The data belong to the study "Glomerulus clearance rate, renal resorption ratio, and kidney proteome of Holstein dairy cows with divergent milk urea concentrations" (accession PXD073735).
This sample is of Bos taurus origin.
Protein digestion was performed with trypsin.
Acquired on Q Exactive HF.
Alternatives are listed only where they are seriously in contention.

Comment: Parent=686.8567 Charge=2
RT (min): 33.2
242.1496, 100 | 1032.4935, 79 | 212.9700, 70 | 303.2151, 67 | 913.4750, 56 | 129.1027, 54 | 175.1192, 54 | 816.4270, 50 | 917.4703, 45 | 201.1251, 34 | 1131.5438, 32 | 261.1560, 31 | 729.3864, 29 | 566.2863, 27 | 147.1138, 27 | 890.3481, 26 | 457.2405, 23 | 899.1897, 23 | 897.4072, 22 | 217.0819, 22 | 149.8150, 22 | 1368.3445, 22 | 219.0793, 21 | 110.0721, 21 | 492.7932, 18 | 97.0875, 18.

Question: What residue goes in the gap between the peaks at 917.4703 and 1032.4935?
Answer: Delta = 115.0232; match: aspartate (D) (residue mass 115.0269).

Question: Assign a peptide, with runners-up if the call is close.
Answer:
1) GAIVDTSPDVDKR: 99%

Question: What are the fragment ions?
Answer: 242.1496 b3, 1032.4935 y9, 303.2151 y2, 175.1192 y1, 816.4270 y7, 917.4703 y8, 729.3864 y6, 566.2863 y10++, 217.0819 int DT

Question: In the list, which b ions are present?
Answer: b3.

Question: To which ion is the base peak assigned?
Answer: m/z 242.1496 corresponds to b3, i.e. the first 3 residues (GAI), charge 1+.

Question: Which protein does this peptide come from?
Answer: Dehydrogenase/reductase SDR family member 7B (DHRS7B, Q3T0R4), residues 149 to 161.

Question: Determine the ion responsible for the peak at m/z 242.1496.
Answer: What appears at m/z 242.1496 is b3, namely the first 3 residues (GAI), charge 1+.